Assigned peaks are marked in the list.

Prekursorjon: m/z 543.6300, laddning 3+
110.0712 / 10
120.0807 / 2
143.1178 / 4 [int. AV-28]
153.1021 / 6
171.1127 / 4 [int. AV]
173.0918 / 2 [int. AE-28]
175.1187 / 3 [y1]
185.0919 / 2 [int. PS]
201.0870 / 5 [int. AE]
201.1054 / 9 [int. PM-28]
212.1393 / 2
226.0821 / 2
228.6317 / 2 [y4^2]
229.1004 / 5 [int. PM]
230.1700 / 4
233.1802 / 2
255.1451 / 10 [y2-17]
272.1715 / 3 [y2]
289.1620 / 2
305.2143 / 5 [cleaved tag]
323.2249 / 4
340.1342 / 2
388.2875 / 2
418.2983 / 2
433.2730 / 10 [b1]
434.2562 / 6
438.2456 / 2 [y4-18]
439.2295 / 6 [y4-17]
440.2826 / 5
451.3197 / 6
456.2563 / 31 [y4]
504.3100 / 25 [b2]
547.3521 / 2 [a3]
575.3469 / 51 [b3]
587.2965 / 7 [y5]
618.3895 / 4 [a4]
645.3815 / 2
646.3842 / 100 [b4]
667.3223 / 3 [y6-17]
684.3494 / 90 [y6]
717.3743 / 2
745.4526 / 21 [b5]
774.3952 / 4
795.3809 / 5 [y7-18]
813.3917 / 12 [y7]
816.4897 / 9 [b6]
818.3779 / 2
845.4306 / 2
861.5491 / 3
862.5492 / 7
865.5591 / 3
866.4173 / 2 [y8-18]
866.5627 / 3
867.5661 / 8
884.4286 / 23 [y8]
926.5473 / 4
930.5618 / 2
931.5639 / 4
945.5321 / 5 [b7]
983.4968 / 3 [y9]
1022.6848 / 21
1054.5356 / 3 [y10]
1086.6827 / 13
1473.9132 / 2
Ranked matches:
1) (+304.21)-QAAAVAEPMPSPR, 99%
Modified residues: a TMTpro tag on the N-terminus
Molecular formula: C64[13C]7H118N18[15N]2O21S
Monoisotopic mass: 1627.8677 Da
Precursor mass error: +0.3 ppm
Backbone bonds with an ion: 11 of 12
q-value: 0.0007
Neutral mass: 1627.868 Da
Peptide ends: one end was not made by the enzyme
Order taken from the database: P10-S11

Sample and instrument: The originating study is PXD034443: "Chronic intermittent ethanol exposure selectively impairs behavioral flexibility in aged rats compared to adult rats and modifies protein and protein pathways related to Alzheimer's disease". The analysed material came from Rattus norvegicus. Sample details: material: hippocampus; time: young adult (8 weeks old at start); tmt mix: ethanol gavage and water gavage rats; fraction: 18. The sample was digested using trypsin. The peptides were measured on Q Exactive HF.